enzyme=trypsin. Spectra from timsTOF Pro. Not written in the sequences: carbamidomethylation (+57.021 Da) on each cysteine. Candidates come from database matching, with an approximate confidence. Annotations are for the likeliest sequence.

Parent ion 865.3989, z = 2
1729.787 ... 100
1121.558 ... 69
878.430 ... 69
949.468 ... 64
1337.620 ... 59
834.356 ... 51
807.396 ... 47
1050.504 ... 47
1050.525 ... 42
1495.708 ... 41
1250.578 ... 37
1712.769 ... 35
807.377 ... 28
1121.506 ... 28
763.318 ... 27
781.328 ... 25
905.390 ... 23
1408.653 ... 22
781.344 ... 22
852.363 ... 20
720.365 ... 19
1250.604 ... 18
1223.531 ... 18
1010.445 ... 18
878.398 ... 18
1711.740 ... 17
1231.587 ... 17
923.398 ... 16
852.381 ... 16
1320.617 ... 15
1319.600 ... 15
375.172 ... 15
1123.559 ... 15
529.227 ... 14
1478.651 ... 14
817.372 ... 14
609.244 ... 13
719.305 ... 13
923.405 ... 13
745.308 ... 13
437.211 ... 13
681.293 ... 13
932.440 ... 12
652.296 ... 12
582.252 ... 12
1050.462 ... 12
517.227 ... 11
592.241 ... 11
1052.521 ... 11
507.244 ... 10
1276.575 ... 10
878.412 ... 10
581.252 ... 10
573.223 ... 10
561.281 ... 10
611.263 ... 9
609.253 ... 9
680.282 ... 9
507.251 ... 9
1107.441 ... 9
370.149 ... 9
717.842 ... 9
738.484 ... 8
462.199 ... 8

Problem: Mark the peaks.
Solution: y5 = 507.251; y7 = 720.365; y8 = 807.396; y9 = 878.430; y10 = 949.468; y11 = 1050.525; y12 = 1121.558; y12 2+ = 561.281; y13 = 1250.604; y14 = 1337.620; y15 = 1408.653; y16 = 1495.708; b6 = 609.253; b7 = 680.282; b8 = 781.344; b9 = 852.381; b10 = 923.405; b11 = 1010.445; b13 = 1223.531; y10-NH3 = 932.440; y14-H2O = 1319.600; y14-NH3 = 1320.617; y16-NH3 = 1478.651; b4-H2O = 375.172; b5-H2O = 462.199; b8-H2O = 763.318; b9-H2O = 834.356; b10-H2O = 905.390; b12-NH3 = 1107.441; b14-H2O = 1276.575; a7 = 652.296

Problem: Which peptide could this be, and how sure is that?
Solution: AYSASEATAASNVASSSR (confidence 99%)

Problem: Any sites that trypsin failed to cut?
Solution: Zero missed sites.